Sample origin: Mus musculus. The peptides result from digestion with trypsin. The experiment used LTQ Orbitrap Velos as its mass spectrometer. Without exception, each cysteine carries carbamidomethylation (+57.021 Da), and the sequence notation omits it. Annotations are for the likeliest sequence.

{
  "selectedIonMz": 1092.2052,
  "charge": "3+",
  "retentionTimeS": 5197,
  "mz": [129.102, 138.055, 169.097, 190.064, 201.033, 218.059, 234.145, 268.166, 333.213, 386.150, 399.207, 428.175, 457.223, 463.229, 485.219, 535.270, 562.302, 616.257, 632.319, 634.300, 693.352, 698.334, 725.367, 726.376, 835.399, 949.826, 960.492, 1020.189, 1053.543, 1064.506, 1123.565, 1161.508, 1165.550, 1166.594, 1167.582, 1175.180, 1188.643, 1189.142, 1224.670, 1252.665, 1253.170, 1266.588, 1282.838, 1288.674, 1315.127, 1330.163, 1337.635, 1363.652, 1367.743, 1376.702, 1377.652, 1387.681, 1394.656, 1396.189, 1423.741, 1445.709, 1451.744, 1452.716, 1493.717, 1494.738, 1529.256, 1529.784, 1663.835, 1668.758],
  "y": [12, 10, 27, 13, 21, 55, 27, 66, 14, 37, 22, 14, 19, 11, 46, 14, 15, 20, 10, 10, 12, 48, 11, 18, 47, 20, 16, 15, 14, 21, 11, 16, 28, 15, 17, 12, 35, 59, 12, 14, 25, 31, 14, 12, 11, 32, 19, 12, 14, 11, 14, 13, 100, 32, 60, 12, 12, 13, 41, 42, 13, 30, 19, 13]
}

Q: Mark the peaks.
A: 234.145: y2, 333.213: y3, 535.270: y5, 698.334: y6, 835.399: y7, 1064.506: y9, 1165.550: y10, 1266.588: y11, 1337.635: y12, 1394.656: y13, 1493.717: y14, 1663.835: y16, 1167.582: y22^2, 1330.163: y25^2, 1529.256: y29^2, 218.059: b2, 386.150: b4, 485.219: b5, 616.257: b6, 1668.758: b16, 129.102: y1-H2O, 960.492: b19-H2O^2, 190.064: a2, 457.223: a5, 169.097: internal PA, 268.166: internal PAV, 399.207: internal PAVM, 463.229: internal PIDH, 562.302: internal PIDHV

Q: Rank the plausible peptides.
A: GCPAVMPIDHVYGTLGIVGATTTQHYSDVSK
Certainty: 0.99